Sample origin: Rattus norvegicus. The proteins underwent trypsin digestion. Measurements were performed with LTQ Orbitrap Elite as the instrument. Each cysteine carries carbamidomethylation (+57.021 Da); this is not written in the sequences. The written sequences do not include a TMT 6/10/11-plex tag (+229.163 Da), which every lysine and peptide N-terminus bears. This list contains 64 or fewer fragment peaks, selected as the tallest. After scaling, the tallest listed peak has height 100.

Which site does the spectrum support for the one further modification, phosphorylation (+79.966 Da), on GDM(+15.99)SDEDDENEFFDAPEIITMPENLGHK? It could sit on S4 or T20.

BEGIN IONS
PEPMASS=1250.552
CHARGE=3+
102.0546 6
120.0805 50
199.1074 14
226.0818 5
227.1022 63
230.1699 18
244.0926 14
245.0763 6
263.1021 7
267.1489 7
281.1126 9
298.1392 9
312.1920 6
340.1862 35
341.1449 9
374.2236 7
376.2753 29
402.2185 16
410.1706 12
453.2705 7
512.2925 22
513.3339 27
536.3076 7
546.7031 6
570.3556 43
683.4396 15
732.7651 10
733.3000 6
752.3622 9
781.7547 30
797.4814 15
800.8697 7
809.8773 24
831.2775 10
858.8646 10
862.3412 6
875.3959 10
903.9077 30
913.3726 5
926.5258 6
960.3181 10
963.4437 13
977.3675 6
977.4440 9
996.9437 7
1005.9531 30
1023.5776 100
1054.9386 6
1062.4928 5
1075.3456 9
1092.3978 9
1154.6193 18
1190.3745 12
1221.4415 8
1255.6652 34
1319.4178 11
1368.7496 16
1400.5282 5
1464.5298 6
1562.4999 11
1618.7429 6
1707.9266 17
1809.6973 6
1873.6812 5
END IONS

The ion evidence from y9 at 1255.6652, y10 at 1368.7496 and y13 at 1707.9266 matches a modified S4 and not a modification on T20. The site turns out to be S4: GDM(+15.99)S(+79.97)DEDDENEFFDAPEIITMPENLGHK.

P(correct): 99%
Identified fragments:
mz,ion
1023.5776,y7
227.1022,int PE
120.0805,imm. F
570.3556,y3
340.1862,int PEI
1255.6652,y9
376.2753,y1
513.3339,y2
512.2925,y7(2+)
230.1699,whole tag
1154.6193,y8
1707.9266,y13
1368.7496,y10
402.2185,b2
683.4396,y4
797.4814,y5
244.0926,int EN
199.1074,int PE-CO
410.1706,int FFD
1190.3745,b8
1562.4999,b11
1319.4178,b9
831.2775,b5
960.3181,b6
341.1449,int PEN
1075.3456,b7
1092.3978,b8-H3PO4
298.1392,int APE
1221.4415,b9-H3PO4
453.2705,int PEII
374.2236,a2
263.1021,int FD
102.0546,imm. E
733.3000,b5-H3PO4
1464.5298,b11-H3PO4
245.0763,int DE
926.5258,y6
977.3675,b7-H3PO4
862.3412,b6-H3PO4
226.0818,int EN-H2O
1873.6812,b14-H3PO4